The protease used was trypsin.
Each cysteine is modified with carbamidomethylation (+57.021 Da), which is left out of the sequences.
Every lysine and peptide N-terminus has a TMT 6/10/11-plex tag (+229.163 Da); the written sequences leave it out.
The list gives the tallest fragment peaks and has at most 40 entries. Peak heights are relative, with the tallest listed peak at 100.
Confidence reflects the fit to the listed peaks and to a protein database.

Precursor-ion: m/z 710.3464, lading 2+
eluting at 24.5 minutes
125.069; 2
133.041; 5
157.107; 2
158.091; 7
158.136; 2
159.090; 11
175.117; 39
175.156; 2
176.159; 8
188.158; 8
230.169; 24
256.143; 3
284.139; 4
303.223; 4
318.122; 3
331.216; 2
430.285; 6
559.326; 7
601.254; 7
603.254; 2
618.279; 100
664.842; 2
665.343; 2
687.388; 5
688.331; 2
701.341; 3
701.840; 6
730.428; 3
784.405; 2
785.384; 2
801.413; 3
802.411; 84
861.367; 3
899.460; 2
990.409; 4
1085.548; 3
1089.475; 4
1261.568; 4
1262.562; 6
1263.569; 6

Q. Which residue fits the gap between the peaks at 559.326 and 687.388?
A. Gap 128.062: glutamine (Q), residue mass 128.059.

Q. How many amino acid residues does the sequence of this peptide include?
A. A total of 9 residues.

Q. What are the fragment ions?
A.
175.12 y1
618.28 y4
861.37 y6
990.41 y7
1089.48 y8
331.22 b1
430.29 b2
559.33 b3
687.39 b4
802.41 b5
899.46 b6
1085.55 b7
157.11 y1-H2O
158.09 y1-NH3
318.12 y2-NH3
601.25 y4-NH3
784.41 b5-H2O
785.38 b5-NH3
303.22 a1
701.34 precursor-H2O^2
701.84 precursor-NH3^2
256.14 int(PW-CO)
284.14 int(PW)
133.04 Imm-C(cam)
159.09 Imm-W
230.17 whole tag

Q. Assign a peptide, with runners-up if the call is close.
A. TVEQDPWCR
Conf.: 0.99

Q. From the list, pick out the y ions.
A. y1, y4, y6, y7 and y8.

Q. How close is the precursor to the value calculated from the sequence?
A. Calculation gives m/z 710.3480, hence an error of -2.3 ppm.

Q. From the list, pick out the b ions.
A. b1, b2, b3, b4, b5, b6 and b7.